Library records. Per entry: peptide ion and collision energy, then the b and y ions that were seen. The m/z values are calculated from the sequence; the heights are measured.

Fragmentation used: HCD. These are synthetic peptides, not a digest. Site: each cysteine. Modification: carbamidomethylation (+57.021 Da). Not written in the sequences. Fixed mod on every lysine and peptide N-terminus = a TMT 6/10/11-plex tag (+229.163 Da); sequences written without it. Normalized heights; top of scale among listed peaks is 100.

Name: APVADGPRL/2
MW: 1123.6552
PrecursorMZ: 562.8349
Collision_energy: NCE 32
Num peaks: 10
301.21 33 b1
385.26 1 y3
412.73 1 y8++
442.28 100 y4
497.29 4 b8++
497.33 2 b3
568.37 5 b4
683.39 44 b5
740.41 3 b6
824.46 11 y8

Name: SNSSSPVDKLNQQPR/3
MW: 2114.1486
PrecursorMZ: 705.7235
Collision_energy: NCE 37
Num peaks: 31
175.12 12 y1
272.17 22 y2
317.20 16 b1
400.23 7 y3
431.25 12 b2
518.28 12 b3
528.29 8 y4
556.84 100 y7++
605.31 17 b4
614.35 8 y8++
642.33 18 y5
680.88 22 b9++
692.34 40 b5
712.41 17 y10++
737.42 12 b10++
755.42 11 y6
755.93 7 y11++
794.44 17 b11++
799.45 7 y12++
842.96 8 y13++
858.47 15 b12++
888.46 8 b7
899.98 11 y14++
922.50 16 b13++
971.03 25 b14++
1003.49 39 b8
1112.67 6 y7
1227.70 7 y8
1326.77 1 y9
1423.82 5 y10
1510.85 2 y11

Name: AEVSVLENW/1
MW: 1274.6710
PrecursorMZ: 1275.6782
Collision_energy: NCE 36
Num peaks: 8
301.21 19 b1
430.25 72 b2
529.32 41 b3
616.35 100 b4
715.42 43 b5
828.50 25 b6
957.55 14 b7
1071.59 5 b8

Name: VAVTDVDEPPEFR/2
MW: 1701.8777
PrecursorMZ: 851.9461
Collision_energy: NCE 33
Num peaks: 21
175.12 19 y1
322.19 53 y2
329.24 52 b1
400.28 44 b2
451.23 1 y3
499.34 30 b3
548.28 3 y4
600.39 7 b4
645.34 100 y5
715.42 30 b5
774.38 39 y6
814.49 6 b6
889.41 3 y7
929.51 32 b7
988.47 12 y8
1058.56 22 b8
1103.50 2 y9
1204.55 6 y10
1303.62 3 y11
1374.65 6 y12
1381.70 1 b11

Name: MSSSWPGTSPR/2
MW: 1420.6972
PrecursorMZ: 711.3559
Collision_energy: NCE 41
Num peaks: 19
175.12 100 y1
272.17 29 y2
359.20 7 y3
361.21 49 b1
448.24 16 b2
460.25 3 y4
517.27 8 y5
535.27 26 b3
614.33 32 y6
622.31 64 b4
800.40 9 y7
808.39 31 b5
887.44 6 y8
962.46 8 b7
974.47 8 y9
1061.50 21 y10
1063.51 7 b8
1150.54 1 b9
1247.59 9 b10

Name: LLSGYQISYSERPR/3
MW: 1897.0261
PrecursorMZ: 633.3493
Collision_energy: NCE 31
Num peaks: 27
175.12 37 y1
214.64 77 y3++
272.17 33 y2
322.68 6 y5++
343.25 31 b1
404.21 11 y6++
428.27 8 y3
447.73 19 y7++
456.34 13 b2
504.27 9 y8++
557.32 5 y4
568.30 10 y9++
600.39 81 b4
644.35 19 y5
649.83 6 y10++
678.34 4 y11++
721.85 19 y12++
763.46 70 b5
778.40 43 y13++
807.41 23 y6
813.94 29 b12++
862.46 22 b13++
891.51 100 b6
894.44 53 y7
1004.60 12 b7
1091.63 13 b8
1470.77 14 b11

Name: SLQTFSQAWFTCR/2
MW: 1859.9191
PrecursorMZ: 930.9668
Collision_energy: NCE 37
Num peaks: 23
175.12 46 y1
317.20 100 b1
335.15 15 y2
430.29 56 b2
436.20 17 y3
558.34 71 b3
583.27 22 y4
659.39 48 b4
769.35 19 y5
806.46 34 b5
840.38 22 y6
893.49 24 b6
968.44 10 y7
1021.55 38 b7
1055.47 31 y8
1092.59 62 b8
1202.54 33 y9
1278.67 13 b9
1303.59 42 y10
1425.74 6 b10
1431.65 33 y11
1544.73 25 y12
1686.81 13 b12

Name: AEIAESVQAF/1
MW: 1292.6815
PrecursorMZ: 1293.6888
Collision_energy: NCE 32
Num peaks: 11
166.09 2 y1
301.21 11 b1
365.18 1 y3
430.25 57 b2
543.33 51 b3
614.37 52 b4
743.41 82 b5
830.45 100 b6
929.51 38 b7
1057.57 53 b8
1128.61 20 b9

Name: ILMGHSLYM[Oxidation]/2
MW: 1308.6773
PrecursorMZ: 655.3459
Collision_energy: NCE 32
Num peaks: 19
166.05 17 y1
329.12 34 y2
343.25 6 b1
391.23 38 b5++
434.75 100 b6++
442.20 3 y3
456.34 7 b2
491.29 28 b7++
529.23 2 y4
572.82 16 b8++
587.38 11 b3
644.40 33 b4
666.29 1 y5
723.31 1 y6
781.46 19 b5
868.49 20 b6
967.44 1 y8
981.58 10 b7
1144.64 2 b8